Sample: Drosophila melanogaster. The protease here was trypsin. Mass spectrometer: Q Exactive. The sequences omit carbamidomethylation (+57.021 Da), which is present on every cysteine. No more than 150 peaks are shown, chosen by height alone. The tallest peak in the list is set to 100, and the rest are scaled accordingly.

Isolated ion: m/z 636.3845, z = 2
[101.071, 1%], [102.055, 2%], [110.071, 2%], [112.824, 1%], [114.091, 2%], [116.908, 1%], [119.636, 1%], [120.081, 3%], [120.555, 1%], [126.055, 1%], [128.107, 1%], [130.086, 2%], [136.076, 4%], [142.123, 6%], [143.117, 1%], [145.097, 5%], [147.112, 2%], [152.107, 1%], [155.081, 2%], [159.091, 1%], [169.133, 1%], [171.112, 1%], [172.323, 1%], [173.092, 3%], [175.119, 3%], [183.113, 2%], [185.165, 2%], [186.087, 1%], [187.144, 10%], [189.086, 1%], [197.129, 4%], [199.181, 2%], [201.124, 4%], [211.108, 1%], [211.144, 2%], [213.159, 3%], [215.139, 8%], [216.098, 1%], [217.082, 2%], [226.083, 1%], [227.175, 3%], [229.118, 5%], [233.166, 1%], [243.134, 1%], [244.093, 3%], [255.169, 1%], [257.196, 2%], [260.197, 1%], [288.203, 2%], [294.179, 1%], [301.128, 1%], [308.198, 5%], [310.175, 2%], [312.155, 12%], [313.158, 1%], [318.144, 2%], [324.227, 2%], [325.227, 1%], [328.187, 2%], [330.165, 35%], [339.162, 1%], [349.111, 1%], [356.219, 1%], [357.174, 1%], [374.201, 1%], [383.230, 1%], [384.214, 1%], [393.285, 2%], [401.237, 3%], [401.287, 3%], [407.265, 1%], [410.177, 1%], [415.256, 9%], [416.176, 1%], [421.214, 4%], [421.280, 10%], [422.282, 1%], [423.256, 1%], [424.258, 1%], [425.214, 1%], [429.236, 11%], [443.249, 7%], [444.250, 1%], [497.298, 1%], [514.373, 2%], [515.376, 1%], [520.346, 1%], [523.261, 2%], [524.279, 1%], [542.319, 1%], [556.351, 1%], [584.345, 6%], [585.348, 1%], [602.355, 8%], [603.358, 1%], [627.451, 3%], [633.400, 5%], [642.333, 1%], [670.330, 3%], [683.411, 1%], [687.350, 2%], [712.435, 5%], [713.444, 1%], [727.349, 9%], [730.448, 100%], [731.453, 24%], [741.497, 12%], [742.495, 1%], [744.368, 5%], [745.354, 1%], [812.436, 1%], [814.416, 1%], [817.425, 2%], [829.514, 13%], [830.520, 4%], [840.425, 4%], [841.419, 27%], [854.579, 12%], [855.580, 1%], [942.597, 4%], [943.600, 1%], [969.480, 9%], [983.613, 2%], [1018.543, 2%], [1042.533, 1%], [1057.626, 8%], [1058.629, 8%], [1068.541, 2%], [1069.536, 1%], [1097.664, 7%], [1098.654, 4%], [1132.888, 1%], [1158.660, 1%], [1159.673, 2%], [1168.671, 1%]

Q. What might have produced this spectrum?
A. ITDLVPPLLYK - 99%

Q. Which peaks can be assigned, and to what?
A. 130.086 = y1-NH3; 136.076 = Imm-Y; 147.112 = y1; 185.165 = int LV-CO; 187.144 = a2; 189.086 = int TD-CO; 197.129 = b2-H2O; 199.181 = int LL-CO; 201.124 = int DL-CO; 211.144 = int PL; 213.159 = int LV; 215.139 = b2; 217.082 = int TD; 227.175 = int LL; 229.118 = int DL; 294.179 = int VPP; 308.198 = int PPL; 310.175 = y2; 312.155 = b3-H2O; 313.158 = b3-H2O iso1; 324.227 = int PLL; 328.187 = int DLV; 330.165 = b3; 407.265 = int LVPP; 415.256 = y7(2+); 421.280 = int PPLL; 422.282 = int PPLL iso1; 423.256 = y3; 424.258 = y3 iso1; 429.236 = int TDLV; 443.249 = b4; 444.250 = b4 iso1; 542.319 = b5; 584.345 = int PPLLY; 585.348 = int PPLLY iso1; 633.400 = y5; 730.448 = y6; 731.453 = y6 iso1; 829.514 = y7; 830.520 = y7 iso1; 942.597 = y8; 943.600 = y8 iso1; 1057.626 = y9; 1058.629 = y9 iso1; 1158.660 = y10

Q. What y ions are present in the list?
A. y1, y2, y3, y5, y6, y7, y8, y9 and y10.

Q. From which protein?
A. Dynein axonemal heavy chain 7 (Dhc36C, A0A6H2EJG3), residues 179 to 189.

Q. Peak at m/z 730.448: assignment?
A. The ion y6 accounts for m/z 730.448: the last 6 residues (PPLLYK), charge 1+.

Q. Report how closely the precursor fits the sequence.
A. The expected m/z is 636.3841, making the error +0.6 ppm.